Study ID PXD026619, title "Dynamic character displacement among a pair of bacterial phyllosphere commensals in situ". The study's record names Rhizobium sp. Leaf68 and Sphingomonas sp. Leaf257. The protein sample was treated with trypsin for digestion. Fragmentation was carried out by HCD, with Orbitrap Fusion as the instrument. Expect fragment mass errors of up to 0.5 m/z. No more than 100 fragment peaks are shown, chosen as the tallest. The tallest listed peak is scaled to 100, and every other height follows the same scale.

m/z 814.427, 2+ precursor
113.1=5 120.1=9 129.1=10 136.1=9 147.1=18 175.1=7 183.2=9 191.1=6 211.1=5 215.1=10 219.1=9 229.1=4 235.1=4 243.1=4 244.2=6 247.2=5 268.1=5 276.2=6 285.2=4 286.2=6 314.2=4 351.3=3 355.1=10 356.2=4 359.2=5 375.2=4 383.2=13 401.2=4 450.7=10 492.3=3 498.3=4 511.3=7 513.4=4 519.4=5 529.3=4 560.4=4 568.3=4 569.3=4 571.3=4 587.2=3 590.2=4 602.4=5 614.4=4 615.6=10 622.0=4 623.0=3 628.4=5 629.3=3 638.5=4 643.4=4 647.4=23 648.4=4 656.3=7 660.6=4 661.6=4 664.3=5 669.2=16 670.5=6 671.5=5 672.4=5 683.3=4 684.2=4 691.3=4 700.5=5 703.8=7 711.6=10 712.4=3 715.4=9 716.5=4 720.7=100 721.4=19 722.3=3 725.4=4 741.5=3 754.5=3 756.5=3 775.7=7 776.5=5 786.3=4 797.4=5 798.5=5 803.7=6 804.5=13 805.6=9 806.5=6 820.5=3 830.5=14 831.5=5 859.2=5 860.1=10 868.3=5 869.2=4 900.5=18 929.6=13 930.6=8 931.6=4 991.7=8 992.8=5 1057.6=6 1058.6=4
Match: GMPLGDKVDLNELAR (firm)
Chemical formula: C69H118N20O23S; Monoisotopic mass: 1626.8399 Da; Bonds covered: 10 of 14; Neutral mass: 1626.839 Da
Assignments:
ion	m/z
y1	175.1
y2-NH3	229.1
b3-H2O	268.1
b3	286.2
y3	359.2
b6	571.3
y5	602.4
y11 2+	615.6
y13-H2O 2+	711.6
y6	715.4
y6 13C	716.5
y13 2+	720.7
y7	830.5
y7 13C	831.5
y8	929.6
y8 13C	930.6
y9	1057.6
y9 13C	1058.6